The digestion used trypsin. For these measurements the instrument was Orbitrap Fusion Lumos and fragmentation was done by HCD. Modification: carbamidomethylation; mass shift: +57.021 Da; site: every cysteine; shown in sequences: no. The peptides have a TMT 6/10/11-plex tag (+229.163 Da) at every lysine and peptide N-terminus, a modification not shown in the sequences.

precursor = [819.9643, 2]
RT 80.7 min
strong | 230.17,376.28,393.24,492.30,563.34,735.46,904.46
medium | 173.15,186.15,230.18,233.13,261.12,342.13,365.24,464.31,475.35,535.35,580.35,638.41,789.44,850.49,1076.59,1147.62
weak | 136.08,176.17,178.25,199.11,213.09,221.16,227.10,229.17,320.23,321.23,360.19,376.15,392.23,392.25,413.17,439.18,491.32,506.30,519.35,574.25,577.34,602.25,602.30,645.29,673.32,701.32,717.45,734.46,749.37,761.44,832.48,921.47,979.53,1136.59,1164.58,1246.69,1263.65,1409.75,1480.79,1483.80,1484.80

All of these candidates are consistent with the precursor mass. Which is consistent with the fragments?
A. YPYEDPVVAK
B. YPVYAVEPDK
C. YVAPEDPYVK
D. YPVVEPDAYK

C = YVAPEDPYVK.

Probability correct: 99%
Annotated peaks: 376.28 -> y1, 475.35 -> y2, 638.41 -> y3, 735.46 -> y4, 850.49 -> y5, 979.53 -> y6, 1076.59 -> y7, 1147.62 -> y8, 1246.69 -> y9, 393.24 -> b1, 492.30 -> b2, 563.34 -> b3, 789.44 -> b5, 904.46 -> b6, 1164.58 -> b8, 1263.65 -> b9, 717.45 -> y4-H2O, 832.48 -> y5-H2O, 365.24 -> a1, 464.31 -> a2, 535.35 -> a3, 761.44 -> a5, 1136.59 -> a8, 199.11 -> int PE-CO, 213.09 -> int DP, 227.10 -> int PE, 233.13 -> int PY-CO, 261.12 -> int PY, 342.13 -> int PED, 360.19 -> int PYV, 376.15 -> int DPY, 413.17 -> int APED, 439.18 -> int PEDP, 602.25 -> int PEDPY, 701.32 -> int PEDPYV, 136.08 -> immonium Y, 230.17 -> tag ion